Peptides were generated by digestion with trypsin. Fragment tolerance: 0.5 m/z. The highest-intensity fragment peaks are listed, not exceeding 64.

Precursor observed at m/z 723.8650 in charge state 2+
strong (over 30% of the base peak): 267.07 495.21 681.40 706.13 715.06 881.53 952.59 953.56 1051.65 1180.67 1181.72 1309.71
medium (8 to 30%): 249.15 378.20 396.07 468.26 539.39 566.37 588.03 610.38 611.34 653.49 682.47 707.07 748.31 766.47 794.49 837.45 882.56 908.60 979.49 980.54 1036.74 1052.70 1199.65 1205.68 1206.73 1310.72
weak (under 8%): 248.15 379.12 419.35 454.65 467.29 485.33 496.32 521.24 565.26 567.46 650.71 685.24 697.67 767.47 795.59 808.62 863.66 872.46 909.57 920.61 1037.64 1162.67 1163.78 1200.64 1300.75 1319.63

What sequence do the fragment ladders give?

The precursor has m/z 723.8650 and charge 2+, which gives a neutral mass of 1445.715 Da.

y series read C-terminus first; origin at water plus a proton (19.018):
y2 248.15: +229.13 = possibly D + N, or K/Q + T
y4 468.26: +220.11 = possibly G + Y
y5 539.39: +71.13 = A
y6 610.38: +70.99 = A
y7 681.40: +71.02 = A
y8 794.49: +113.09 = L/I
y9 881.53: +87.04 = S
y10 952.59: +71.06 = A
y11 1051.65: +99.06 = V
y12 1180.67: +129.02 = E
y13 1309.71: +129.04 = E
Remaining mass between the last y ion and MH+: 137.01 = H

Series: b; read from: N-terminus; start: a proton (1.007):
b2 267.07: +266.06 = possibly E + H
b3 396.07: +129.00 = E
b4 495.21: +99.14 = V
b5 566.37: +71.16 = A
b6 653.49: +87.12 = S
b7 766.47: +112.98 = L/I
b8 837.45: +70.98 = A
b9 908.60: +71.15 = A
b10 979.49: +70.89 = A
b12 1199.65: +220.16 = possibly G + Y
b13 1300.75: +101.10 = T
Gap from the last b ion to MH+ - H2O: 127.96 = K/Q

Together the steps give HEEVASLAAA[220.16]T(K/Q), with each open stretch written as its mass. L = Leu or Ile.

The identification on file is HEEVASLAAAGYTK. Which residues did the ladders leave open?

- GY: calculated 220.085, observed 220.16
The peptide's calculated mass is 1445.715 Da.

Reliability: near certain
Ion assignments: 1180.67 y12; 952.59 y10; 715.06 prec-H2O++; 1181.72 y12 iso1; 881.53 y9; 1309.71 y13; 1051.65 y11; 953.56 y10 iso1; 495.21 b4; 681.40 y7; 267.07 b2; 610.38 y6; 837.45 b8; 378.20 b3-H2O; 566.37 b5; 1310.72 y13 iso1; 1052.70 y11 iso1; 539.39 y5; 468.26 y4; 882.56 y9 iso1; 766.47 b7; 908.60 b9; 794.49 y8; 979.49 b10; 396.07 b3; 653.49 b6; 1199.65 b12; 682.47 y7 iso1; 611.34 y6 iso1; 249.15 b2-H2O; 980.54 b10 iso1; 1162.67 y12-H2O; 496.32 b4 iso1; 467.29 a4; 379.12 b3-H2O iso1; 795.59 y8 iso1; 863.66 y9-H2O; 567.46 b5 iso1; 909.57 b9 iso1; 1300.75 b13; 1200.64 b12 iso1; 248.15 y2; 521.24 y5-H2O; 1163.78 y12-H2O iso1; 419.35 b8++; 767.47 b7 iso1